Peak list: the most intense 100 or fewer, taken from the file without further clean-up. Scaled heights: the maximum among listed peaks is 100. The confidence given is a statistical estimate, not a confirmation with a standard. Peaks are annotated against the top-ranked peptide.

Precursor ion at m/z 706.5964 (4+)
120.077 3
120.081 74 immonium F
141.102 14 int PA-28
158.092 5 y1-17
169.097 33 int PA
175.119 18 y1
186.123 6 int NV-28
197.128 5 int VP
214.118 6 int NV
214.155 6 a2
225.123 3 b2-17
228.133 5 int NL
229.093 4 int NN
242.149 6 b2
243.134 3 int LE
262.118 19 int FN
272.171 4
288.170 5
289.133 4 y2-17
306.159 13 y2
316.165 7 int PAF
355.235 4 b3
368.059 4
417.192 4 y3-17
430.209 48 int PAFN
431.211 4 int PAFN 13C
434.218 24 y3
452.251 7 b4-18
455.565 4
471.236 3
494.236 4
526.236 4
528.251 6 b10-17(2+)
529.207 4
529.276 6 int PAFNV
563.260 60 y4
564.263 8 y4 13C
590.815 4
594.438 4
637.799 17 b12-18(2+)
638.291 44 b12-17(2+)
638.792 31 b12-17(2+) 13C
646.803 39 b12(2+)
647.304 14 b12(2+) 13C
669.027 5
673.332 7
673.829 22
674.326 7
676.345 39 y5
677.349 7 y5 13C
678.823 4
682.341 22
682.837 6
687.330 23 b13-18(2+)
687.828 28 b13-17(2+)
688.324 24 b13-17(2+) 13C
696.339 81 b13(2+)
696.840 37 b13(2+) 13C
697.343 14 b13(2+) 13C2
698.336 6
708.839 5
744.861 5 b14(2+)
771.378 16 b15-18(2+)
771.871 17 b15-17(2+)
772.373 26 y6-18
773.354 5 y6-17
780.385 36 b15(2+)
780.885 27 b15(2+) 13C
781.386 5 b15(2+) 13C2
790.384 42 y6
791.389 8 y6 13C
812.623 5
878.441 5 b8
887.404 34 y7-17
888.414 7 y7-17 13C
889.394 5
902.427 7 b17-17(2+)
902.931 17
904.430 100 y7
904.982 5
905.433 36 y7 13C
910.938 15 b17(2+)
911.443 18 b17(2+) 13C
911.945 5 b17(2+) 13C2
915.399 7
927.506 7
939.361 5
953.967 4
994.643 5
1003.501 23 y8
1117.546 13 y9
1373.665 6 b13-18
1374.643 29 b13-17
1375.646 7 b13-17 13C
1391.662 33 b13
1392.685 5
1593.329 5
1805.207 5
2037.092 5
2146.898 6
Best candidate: QLLDHAAEHGYGVPAFNVNNLEQMR
How sure: 99%
Could also be: nothing close
Modifications: none
Elemental formula: C123H187N37O38S
Calculated monoisotopic mass: 2822.3558 Da
Matched intensity: 86%
Bond coverage: 16 of 24
From protein: Fructose-1,6-bisphosphate aldolase (THSYN_04835, A0A2K8U429)
Neutral mass: 2822.356 Da
Residues the ladder does not order: Q1-L2, D4-E8, H9-G12

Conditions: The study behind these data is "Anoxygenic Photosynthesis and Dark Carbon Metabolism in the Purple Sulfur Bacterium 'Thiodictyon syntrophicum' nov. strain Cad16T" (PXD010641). The sample was obtained from Candidatus Thiodictyon syntrophicum str. Cad16. Purple sulfur bacterium str. Cad16T cultures were incubated in dialysis bags in the Lake Cadagno chemocline for three months. Samples were taken during day (light) and night (dark) to compare the proteome by label-free quantitative proteomics. Cell pellets lysed in sodium deoxycholate, sonicated, digested with iST kit; nanoLC C18 column, Q Exactive DDA, label-free quantification with MaxQuant. Experimental condition: strain: Cad16T; genome: GCA_002813775.1; material: cells from in situ dialysis bag culture; medium: autotrophic Pfennig's medium II; setting: Lake Cadagno chemocline, in situ. The proteins were cleaved with trypsin. Mass spectrometer: Q Exactive. Fragmentation method: HCD.